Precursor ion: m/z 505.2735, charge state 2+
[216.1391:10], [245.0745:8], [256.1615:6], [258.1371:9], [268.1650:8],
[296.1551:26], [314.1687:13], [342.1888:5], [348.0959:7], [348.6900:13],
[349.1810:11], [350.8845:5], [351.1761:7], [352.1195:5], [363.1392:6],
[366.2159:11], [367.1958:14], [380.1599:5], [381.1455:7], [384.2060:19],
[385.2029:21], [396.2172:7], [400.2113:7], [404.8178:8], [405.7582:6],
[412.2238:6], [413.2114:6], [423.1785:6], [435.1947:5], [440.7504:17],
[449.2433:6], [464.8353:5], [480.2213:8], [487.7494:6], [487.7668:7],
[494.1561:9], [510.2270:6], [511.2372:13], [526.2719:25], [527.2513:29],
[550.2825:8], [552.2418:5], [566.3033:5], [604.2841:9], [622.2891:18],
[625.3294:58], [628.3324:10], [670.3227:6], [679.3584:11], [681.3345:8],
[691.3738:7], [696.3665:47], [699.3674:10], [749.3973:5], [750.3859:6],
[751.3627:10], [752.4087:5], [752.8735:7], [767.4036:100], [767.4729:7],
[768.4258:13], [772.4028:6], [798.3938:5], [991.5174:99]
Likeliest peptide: Q(+0.98)LAAVNHQK (0.99)
Mods: deamidation on Q1; Monoisotopic mass: 1008.5352 Da; Share of listed intensity explained: 46%; Source protein: Probable glycine dehydrogenase (decarboxylating) subunit 1 (gcvPA, B8H4V4); Observed mass: 1008.532 Da; Stretches of unproven order: H7-K9
What each peak is:
y3	412.2238
y4	526.2719
y5	625.3294
y6	696.3665
y6 2+	348.6900
y7	767.4036
y7 2+	384.2060
y8 2+	440.7504
b3	314.1687
b4	385.2029
y2-NH3	258.1371
y6-NH3	679.3584
y7-NH3	750.3859
b3-H2O	296.1551
b4-H2O	367.1958
int(LAA)	256.1615
int(NHQ)	380.1599

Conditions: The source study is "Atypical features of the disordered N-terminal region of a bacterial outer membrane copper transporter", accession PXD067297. The origin of the sample is Caulobacter vibrioides NA1000. Peptides were generated by digestion with trypsin. The spectra were recorded on timsTOF Pro.